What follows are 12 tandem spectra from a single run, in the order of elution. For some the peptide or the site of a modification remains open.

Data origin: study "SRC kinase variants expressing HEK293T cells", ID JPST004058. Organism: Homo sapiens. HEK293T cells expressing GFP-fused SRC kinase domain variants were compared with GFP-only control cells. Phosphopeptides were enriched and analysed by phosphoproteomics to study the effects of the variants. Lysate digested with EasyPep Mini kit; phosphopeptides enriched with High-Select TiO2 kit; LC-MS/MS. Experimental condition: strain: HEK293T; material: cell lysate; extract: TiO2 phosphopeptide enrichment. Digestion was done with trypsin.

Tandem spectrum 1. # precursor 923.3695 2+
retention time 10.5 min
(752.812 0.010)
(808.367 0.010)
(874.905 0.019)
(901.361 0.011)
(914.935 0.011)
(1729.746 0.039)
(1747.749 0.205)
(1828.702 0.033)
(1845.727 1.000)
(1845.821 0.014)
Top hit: DKEVS(+79.97)DDEAEEKEDK
How sure: 0.60
Assignments: 752.812 = y13-H3PO4++, 1845.727 = precursor

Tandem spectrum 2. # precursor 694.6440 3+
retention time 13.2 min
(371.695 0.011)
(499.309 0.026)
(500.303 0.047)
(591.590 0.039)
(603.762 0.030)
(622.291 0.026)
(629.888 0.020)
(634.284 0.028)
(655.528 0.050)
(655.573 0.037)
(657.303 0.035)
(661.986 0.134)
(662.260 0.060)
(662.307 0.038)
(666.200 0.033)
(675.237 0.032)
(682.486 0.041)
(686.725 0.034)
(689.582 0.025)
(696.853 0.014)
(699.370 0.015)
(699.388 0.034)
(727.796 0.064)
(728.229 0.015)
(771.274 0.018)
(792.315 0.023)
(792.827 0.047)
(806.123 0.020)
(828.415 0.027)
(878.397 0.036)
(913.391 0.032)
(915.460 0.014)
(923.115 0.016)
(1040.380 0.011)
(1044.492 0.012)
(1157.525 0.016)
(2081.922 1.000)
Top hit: KQAREES(+79.97)EESEAEPVQR
How sure: 0.98
Calculated monoisotopic mass: 2080.9063 Da
Bonds covered: 8 of 16
Organism: Homo sapiens
Order not shown by the fragments: K1-Q2, A3-E6, S7-E8, P14-R17
Assignments: 371.695 = b6++, 661.986 = precursor-H3PO4+++, 662.260 = y11-NH3++, 699.370 = y6, 727.796 = b12++, 792.315 = b13++, 828.415 = y7, 913.391 = y15++, 915.460 = y8, 1044.492 = y9, 2081.922 = precursor

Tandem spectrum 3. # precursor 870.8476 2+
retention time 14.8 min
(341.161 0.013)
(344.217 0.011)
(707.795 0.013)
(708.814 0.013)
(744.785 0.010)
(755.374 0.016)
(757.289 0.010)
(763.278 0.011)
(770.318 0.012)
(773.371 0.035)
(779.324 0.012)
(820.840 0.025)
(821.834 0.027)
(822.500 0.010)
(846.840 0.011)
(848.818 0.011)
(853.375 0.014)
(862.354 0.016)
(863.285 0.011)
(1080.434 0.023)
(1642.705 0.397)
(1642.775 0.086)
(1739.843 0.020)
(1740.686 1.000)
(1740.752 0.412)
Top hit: LDS(+79.97)DRVSSAS(+79.97)STAER
How sure: 0.15
Runners-up: LDSDRVSS(+79.97)AS(+79.97)STAER, probability 0.15; LDS(+79.97)DRVSS(+79.97)ASSTAER, probability 0.10
Assignments (first sequence): 707.795 = y13-H3PO4++, 755.374 = b7-H3PO4, 1080.434 = b10-H3PO4, 1740.686 = precursor

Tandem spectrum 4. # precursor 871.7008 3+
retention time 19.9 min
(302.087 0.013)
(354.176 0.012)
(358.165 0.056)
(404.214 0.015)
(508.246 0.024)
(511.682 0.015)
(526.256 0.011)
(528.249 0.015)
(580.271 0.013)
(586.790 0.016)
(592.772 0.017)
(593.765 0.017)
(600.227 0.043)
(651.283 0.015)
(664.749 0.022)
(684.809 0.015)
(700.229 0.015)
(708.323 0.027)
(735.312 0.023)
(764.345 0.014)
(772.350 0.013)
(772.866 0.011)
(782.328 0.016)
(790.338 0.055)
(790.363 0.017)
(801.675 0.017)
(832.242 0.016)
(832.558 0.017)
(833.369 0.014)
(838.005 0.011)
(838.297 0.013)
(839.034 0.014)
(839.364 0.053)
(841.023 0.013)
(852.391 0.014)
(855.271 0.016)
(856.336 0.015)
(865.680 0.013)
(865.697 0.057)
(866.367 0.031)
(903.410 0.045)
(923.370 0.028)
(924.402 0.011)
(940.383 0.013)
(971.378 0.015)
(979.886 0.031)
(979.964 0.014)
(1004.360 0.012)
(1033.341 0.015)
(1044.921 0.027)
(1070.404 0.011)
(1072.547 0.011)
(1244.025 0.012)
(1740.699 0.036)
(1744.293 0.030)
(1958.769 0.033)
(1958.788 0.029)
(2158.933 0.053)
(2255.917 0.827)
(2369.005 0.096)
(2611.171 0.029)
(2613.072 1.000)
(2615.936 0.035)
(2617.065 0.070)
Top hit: EDLPAENGETKTEES(+79.97)PASDEAGEK
How sure: 0.90
Calculated monoisotopic mass: 2612.0651 Da
Bonds covered: 11 of 23
Organism: Homo sapiens
Order not shown by the fragments: E1-D2, P4-A5, N7-K11, P16-A17, S18-E20, A21-K24
Assignments: 358.165 = b3, 404.214 = y4, 508.246 = b5-H2O, 526.256 = b5, 592.772 = b11++, 600.227 = y11++, 664.749 = y12++, 735.312 = y7, 772.350 = b14++, 790.338 = y22+++, 839.034 = precursor-H3PO4+++, 865.697 = precursor-H2O+++, 903.410 = y9, 971.378 = y18-NH3++, 979.886 = y18++, 1070.404 = y10, 1958.788 = y18, 2255.917 = y21, 2369.005 = y22, 2613.072 = precursor

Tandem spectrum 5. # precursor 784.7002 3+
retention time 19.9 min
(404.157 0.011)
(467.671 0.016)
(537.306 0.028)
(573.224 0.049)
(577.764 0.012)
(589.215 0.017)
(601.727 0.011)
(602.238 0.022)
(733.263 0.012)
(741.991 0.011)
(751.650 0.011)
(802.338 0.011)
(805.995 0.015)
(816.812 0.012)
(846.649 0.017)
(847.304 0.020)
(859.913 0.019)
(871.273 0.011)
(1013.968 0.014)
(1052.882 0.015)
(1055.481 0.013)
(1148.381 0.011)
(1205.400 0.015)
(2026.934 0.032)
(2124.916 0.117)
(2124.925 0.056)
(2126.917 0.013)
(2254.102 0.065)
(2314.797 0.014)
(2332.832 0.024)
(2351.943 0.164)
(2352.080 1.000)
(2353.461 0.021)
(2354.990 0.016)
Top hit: VKPETPPRQSHSGSIS(+79.97)PY(+79.97)PK
How sure: 0.20
Runners-up: VKPETPPRQSHS(+79.97)GSIS(+79.97)PYPK, probability 0.10; VKPETPPRQSHSGS(+79.97)IS(+79.97)PYPK, probability 0.05; VKPETPPRQS(+79.97)HSGSIS(+79.97)PYPK, probability 0.05
Assignments (first sequence): 467.671 = y7-NH3++, 537.306 = b5-H2O, 802.338 = y13++, 847.304 = y6-NH3, 1013.968 = y18-H3PO4++, 2026.934 = y18-H3PO4, 2124.916 = y18, 2352.080 = precursor

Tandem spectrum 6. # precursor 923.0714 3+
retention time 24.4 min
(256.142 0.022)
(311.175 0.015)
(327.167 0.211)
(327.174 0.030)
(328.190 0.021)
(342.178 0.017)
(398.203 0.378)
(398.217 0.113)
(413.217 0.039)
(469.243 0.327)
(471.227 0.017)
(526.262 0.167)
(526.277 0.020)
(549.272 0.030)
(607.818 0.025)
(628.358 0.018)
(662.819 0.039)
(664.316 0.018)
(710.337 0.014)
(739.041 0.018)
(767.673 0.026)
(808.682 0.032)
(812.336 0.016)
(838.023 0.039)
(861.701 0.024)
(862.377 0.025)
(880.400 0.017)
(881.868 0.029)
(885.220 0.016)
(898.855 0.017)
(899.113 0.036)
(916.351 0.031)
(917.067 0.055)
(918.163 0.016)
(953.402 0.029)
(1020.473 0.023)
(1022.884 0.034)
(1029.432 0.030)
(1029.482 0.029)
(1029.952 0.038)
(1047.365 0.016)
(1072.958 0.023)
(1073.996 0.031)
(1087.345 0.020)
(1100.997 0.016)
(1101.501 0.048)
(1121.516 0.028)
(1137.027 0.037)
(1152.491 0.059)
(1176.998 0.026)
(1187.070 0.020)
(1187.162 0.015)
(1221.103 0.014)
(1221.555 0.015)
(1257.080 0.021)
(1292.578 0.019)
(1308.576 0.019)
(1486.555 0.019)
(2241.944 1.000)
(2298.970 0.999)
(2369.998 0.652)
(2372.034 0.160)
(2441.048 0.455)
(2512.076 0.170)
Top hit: (+42.01)-AAAAAAGPSPGSGPGDS(+79.97)PEGPEGEAPERR
How sure: 0.70
Runners-up: (+42.01)-AAAAAAGPSPGS(+79.97)GPGDSPEGPEGEAPERR, probability 0.15
Organism: Homo sapiens
Assignments (first sequence): 327.167 = b4, 398.203 = b5, 469.243 = b6, 526.262 = b7, 549.272 = y10++, 628.358 = y5, 917.067 = precursor-H2O+++, 1029.432 = y20++, 1072.958 = y21++, 1100.997 = y23-H3PO4++, 1176.998 = y24-NH3++, 2241.944 = y22, 2298.970 = y23, 2369.998 = y24, 2441.048 = y25, 2512.076 = y26

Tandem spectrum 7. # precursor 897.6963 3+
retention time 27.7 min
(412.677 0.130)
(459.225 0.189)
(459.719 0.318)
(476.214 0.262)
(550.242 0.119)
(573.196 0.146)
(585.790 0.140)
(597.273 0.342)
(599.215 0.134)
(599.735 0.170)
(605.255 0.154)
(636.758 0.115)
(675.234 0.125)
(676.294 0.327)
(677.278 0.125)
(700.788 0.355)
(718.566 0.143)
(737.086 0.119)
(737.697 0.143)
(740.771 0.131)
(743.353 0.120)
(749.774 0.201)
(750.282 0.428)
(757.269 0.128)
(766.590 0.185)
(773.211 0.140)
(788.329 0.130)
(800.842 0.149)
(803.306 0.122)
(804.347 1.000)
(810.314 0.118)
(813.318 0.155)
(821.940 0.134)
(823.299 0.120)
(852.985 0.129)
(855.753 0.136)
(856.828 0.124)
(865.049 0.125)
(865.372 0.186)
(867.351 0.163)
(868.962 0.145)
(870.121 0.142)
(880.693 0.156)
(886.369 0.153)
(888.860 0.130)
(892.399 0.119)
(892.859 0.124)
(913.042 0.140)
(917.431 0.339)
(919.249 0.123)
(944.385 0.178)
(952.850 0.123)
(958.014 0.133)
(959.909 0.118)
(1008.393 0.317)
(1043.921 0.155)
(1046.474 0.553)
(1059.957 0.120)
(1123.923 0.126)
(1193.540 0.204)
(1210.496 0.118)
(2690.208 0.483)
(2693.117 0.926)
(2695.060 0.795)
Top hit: GAAS(+79.97)QARGSDSEDGEFEIQAEDDAR
How sure: 0.45
Runners-up: GAASQARGS(+79.97)DSEDGEFEIQAEDDAR, probability 0.25; GAASQARGSDS(+79.97)EDGEFEIQAEDDAR, probability 0.20
Organism: Homo sapiens
Assignments (first sequence): 459.225 = y8++, 476.214 = y4, 550.242 = b12-H3PO4++, 597.273 = y10++, 605.255 = y5, 676.294 = y6, 700.788 = b15-H3PO4++, 740.771 = b15-H2O++, 749.774 = b15++, 804.347 = y7, 823.299 = b16++, 865.049 = precursor-H3PO4+++, 917.431 = y8, 944.385 = b18++, 1008.393 = b19++, 1043.921 = b20++, 1046.474 = y9, 1193.540 = y10

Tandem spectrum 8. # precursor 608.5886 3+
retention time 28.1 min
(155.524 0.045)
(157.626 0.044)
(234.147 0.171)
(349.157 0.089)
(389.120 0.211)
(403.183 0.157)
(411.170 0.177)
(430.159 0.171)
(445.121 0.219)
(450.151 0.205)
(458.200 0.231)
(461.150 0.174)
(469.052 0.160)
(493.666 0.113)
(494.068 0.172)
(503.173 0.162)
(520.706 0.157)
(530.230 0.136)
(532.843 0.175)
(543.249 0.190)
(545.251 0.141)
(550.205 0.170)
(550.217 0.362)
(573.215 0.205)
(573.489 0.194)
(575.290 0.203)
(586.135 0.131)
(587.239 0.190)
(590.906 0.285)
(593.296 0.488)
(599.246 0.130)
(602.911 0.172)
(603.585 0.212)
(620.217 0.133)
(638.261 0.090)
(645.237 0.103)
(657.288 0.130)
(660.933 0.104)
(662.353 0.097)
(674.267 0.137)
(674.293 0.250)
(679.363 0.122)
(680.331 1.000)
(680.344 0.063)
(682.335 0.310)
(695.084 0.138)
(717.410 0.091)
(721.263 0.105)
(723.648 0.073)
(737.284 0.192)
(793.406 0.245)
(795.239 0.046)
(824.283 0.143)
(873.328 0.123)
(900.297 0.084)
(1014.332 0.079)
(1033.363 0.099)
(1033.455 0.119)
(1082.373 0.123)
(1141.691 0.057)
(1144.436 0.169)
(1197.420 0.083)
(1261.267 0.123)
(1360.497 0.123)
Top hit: GREDESY(+79.97)NISEVMSK
How sure: 0.98
Calculated monoisotopic mass: 1822.7445 Da
Bonds covered: 8 of 14
Organism: Homo sapiens
Order not shown by the fragments: G1-D4, Y7-N8, V12-M13, S14-K15
Assignments: 234.147 = y2, 450.151 = b7-H2O++, 458.200 = b4, 461.150 = internal EDES, 575.290 = y5-H2O, 587.239 = b5, 593.296 = y5, 602.911 = precursor-NH3+++, 674.267 = b6, 680.331 = y6, 793.406 = y7, 1014.332 = b8-NH3, 1144.436 = b9, 1360.497 = b11

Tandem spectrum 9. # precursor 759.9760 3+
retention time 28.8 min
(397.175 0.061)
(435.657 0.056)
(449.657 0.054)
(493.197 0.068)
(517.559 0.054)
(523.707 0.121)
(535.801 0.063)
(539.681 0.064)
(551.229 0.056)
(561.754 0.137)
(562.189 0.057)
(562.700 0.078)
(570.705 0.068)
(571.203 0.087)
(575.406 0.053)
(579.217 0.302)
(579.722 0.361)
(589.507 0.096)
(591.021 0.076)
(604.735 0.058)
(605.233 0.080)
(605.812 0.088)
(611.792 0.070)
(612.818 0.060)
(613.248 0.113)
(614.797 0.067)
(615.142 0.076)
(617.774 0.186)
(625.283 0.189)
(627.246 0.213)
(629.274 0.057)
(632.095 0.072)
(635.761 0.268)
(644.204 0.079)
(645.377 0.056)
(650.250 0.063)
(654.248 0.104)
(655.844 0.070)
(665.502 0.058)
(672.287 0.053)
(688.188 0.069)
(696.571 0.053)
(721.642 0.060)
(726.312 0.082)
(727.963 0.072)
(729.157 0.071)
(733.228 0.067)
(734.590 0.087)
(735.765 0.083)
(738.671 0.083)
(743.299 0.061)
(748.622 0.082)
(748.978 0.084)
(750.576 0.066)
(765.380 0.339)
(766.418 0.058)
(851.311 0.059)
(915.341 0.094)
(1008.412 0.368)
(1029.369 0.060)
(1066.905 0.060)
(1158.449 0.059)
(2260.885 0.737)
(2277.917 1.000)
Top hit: GNHETDNM(+15.99)NQIY(+79.97)GFEGEVK
How sure: 0.90
Calculated monoisotopic mass: 2276.9045 Da
Bonds covered: 6 of 18
Organism: Homo sapiens
Order not shown by the fragments: G1-D6, N7-M8, G13-K19
Assignments: 449.657 = b8-NH3++, 570.705 = b10-NH3++, 571.203 = b10-NH3++ iso1, 579.217 = b10++, 579.722 = b10++ iso1, 625.283 = y10++, 627.246 = b11-NH3++, 635.761 = b11++, 654.248 = b6, 765.380 = y7, 915.341 = b8, 1008.412 = y8, 1029.369 = b9, 2277.917 = precursor

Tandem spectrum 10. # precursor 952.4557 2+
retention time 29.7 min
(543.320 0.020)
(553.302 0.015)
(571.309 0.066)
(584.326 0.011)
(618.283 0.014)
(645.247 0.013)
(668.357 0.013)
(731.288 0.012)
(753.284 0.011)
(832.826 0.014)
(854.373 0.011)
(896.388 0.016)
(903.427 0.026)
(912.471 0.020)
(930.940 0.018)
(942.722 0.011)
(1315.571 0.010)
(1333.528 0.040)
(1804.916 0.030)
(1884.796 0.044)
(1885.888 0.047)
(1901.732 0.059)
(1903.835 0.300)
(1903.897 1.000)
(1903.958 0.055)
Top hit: TPTYREPVS(+79.97)DYQVLR
How sure: 0.20
Runners-up: T(+79.97)PTYREPVSDYQVLR, probability 0.15; TPTYREPVSDY(+79.97)QVLR, probability 0.10; TPTY(+79.97)REPVSDYQVLR, probability 0.10
Assignments (first sequence): 1903.897 = precursor

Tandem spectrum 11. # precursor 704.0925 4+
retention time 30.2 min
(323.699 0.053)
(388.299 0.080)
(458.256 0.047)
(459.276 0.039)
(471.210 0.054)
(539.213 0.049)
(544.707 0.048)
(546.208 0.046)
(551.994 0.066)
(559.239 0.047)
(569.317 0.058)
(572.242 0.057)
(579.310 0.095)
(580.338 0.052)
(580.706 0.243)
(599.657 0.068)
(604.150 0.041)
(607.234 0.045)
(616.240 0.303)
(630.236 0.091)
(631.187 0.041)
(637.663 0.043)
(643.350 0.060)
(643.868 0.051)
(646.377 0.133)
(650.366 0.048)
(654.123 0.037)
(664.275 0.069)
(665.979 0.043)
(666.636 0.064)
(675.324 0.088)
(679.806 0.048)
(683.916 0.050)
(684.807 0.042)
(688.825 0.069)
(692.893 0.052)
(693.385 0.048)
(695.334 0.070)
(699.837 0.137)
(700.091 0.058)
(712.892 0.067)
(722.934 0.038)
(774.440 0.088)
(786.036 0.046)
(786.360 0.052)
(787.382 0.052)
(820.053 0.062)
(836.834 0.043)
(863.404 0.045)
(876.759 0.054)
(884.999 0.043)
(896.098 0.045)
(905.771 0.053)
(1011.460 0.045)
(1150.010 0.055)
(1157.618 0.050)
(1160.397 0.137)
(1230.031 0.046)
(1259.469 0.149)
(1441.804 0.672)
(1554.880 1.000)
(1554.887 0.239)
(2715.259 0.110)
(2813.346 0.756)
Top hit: VKETTY(+79.97)Y(+79.97)DVLGVKPNATQEELKK
How sure: 0.90
Calculated monoisotopic mass: 2812.3337 Da
Bonds covered: 11 of 22
Organism: Homo sapiens
Order not shown by the fragments: V1-T4, T5-Y7, P14-T17, L21-K23
Assignments: 388.299 = y3, 458.256 = b4, 551.994 = y15+++, 579.310 = y10++, 580.706 = b8++, 630.236 = b9++, 643.350 = y11++, 646.377 = y5, 692.893 = y12++, 699.837 = precursor-NH3++++, 700.091 = precursor-NH3++++ iso1, 712.892 = y13-NH3++, 774.440 = y6, 786.036 = y19+++, 884.999 = y16++, 1011.460 = b17-H2O++, 1157.618 = y10, 1160.397 = b8, 1259.469 = b9, 1441.804 = y13, 1554.887 = y14, 2813.346 = precursor

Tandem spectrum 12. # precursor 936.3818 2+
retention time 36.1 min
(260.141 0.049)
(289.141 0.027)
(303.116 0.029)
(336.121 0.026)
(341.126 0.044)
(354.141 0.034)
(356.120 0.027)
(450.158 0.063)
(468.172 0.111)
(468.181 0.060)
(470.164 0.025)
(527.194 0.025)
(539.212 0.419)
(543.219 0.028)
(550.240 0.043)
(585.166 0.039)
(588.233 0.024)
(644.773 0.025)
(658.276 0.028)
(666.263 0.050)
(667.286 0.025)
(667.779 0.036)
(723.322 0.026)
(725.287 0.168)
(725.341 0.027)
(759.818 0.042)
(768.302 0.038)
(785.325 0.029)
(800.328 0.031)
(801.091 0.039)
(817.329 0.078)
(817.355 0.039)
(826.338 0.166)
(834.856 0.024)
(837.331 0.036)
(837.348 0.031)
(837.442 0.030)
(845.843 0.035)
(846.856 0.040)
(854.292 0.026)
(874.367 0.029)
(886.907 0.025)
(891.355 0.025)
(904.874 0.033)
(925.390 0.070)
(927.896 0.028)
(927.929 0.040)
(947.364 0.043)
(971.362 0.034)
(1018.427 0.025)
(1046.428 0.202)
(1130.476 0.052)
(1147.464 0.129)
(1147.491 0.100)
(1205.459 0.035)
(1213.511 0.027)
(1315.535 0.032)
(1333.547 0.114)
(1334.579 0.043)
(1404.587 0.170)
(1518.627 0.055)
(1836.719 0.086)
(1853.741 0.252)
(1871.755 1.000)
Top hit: AKYPDY(+79.97)EVTWANDGY
How sure: 0.60
Runners-up: AKY(+79.97)PDYEVTWANDGY, probability 0.40
Organism: Homo sapiens
Assignments (first sequence): 336.121 = y3-H2O, 450.158 = y4-H2O, 468.172 = y4, 539.212 = y5, 658.276 = b10-H2O++, 667.286 = b10++, 725.287 = y6, 759.818 = b12++, 817.329 = b13++, 826.338 = y7, 837.331 = b14-NH3++, 845.843 = b14++, 947.364 = b7, 1018.427 = a8, 1046.428 = b8, 1147.464 = b9, 1315.535 = b10-H2O, 1333.547 = b10, 1404.587 = b11, 1518.627 = b12, 1871.755 = precursor